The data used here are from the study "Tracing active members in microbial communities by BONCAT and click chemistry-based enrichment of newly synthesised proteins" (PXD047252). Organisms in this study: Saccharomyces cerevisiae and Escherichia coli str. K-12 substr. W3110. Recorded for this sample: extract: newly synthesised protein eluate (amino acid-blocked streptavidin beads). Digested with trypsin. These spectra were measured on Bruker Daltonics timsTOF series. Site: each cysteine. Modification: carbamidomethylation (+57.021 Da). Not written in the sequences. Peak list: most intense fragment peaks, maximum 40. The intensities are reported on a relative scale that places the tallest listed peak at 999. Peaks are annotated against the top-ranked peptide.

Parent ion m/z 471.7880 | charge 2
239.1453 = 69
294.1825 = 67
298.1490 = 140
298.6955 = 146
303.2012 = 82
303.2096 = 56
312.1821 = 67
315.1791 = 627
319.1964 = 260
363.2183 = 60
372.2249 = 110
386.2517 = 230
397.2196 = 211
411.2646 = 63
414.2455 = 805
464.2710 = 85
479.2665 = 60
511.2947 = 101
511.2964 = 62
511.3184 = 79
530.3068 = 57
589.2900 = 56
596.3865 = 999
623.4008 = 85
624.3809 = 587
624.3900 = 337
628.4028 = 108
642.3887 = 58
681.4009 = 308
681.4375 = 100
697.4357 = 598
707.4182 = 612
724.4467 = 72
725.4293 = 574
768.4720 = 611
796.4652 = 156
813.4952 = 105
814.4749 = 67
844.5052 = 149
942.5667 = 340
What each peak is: 298.15 [b3-NH3+]; 315.18 [b3+]; 319.20 [y3+]; 363.22 [b7++]; 386.25 [a4+]; 397.22 [b4-NH3+]; 414.25 [b4+]; 511.30 [b5+]; 511.32 [y5-H2O+]; 596.39 [a6+]; 624.38 [b6+]; 628.40 [y6+]; 697.44 [a7+]; 707.42 [b7-H2O+]; 725.43 [b7+]; 768.47 [a8+]; 796.47 [b8+]; 942.57 [p+]
Best hit: SARVPITAK
Certainty: 99%
Mods: none | Calculated monoisotopic mass: 941.5658 Da | Precursor mass error: -4.6 ppm | Share of listed intensity explained: 75% | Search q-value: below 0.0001